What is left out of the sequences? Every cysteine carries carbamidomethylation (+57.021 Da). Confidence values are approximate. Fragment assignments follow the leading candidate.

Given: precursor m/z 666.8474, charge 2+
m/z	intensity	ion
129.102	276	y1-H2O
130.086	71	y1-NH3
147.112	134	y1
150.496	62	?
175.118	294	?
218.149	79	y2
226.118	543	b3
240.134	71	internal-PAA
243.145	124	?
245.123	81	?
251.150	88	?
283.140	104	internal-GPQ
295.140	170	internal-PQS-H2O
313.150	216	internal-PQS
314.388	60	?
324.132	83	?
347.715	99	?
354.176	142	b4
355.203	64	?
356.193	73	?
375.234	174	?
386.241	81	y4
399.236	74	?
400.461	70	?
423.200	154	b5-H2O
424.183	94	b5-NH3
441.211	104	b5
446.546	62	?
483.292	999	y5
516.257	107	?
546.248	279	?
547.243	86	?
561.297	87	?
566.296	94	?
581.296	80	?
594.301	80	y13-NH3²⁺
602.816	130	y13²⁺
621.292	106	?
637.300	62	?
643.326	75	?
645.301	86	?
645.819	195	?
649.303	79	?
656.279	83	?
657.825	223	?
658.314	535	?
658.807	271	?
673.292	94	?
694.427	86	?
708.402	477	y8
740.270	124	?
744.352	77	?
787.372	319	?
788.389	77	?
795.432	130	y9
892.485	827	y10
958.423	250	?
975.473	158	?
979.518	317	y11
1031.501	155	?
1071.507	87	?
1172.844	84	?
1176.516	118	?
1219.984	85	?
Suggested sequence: AGPQSPSPGAPPAAK
How sure: 99%
Other possibilities: none
Mods: none
Error: -2.3 ppm
Bond coverage: 10 of 14
Protein's organism: Homo sapiens
Precursor neutral mass: 1331.680 Da
Order taken from the database: A1-G2, P8-A10, P12-A13

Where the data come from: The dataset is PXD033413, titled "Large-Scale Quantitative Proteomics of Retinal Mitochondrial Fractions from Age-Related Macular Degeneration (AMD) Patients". Sample organism: Homo sapiens. The sample: material: retinal pigment epithelium, organelle-enriched fraction; clinical group: no AMD (Minnesota Grading System stage 1). The digest was prepared with trypsin. Recorded on Orbitrap Fusion Lumos.